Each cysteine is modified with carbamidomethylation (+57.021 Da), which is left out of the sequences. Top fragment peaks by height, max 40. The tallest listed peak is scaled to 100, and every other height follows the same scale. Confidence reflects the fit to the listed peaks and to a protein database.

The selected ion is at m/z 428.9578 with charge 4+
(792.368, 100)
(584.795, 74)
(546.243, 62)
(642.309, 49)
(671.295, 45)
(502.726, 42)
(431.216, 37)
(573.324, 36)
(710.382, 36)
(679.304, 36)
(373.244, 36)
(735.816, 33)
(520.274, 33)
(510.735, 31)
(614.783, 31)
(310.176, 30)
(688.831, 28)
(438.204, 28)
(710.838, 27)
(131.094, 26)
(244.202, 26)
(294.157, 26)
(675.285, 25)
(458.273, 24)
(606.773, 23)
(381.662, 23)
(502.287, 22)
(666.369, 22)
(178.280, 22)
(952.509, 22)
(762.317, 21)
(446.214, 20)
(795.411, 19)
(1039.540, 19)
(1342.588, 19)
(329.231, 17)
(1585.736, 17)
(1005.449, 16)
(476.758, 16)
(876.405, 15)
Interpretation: ILEEAHELSEDHYK 99%
Theoretical neutral mass: 1711.8053 Da
Error: -1.9 ppm
Share of listed intensity explained: 78%
Bonds covered: 12 of 13
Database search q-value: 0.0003
Peaks accounted for: y2+ +YK (310.18) | z1+ +K (131.09) | z2+ +Y (294.16) | z3+ +H (431.22) | z4+ +D (546.24) | z5+ +E (675.29) | z6+ +S (762.32) | z6++ (381.66) | z7++ +L (438.20) | z8++ +E (502.73) | z10++ +AH (606.77) | z11++ +E (671.30) | z12++ +E (735.82) | c2+ +IL (244.20) | c3+ +E (373.24) | c4+ +E (502.29) | c5+ +A (573.32) | c6+ +H (710.38) | c8+ +EL (952.51) | c8++ (476.76) | c9+ +S (1039.54) | c9++ (520.27) | c10++ +E (584.80) | c11++ +D (642.31) | c12++ +H (710.84) | c13++ +Y (792.37) | z7+H+ (876.41) | z8+H+ (1005.45) | z11+H+ (1342.59)

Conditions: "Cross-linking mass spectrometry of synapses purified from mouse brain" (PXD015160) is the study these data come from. Species: Mus musculus. Recorded for this sample: material: hippocampal synaptosomes; treatment: DSSO cross-linking. Protease for the digest: trypsin. Instrument used: LTQ Orbitrap. Fragmentation used: ETD.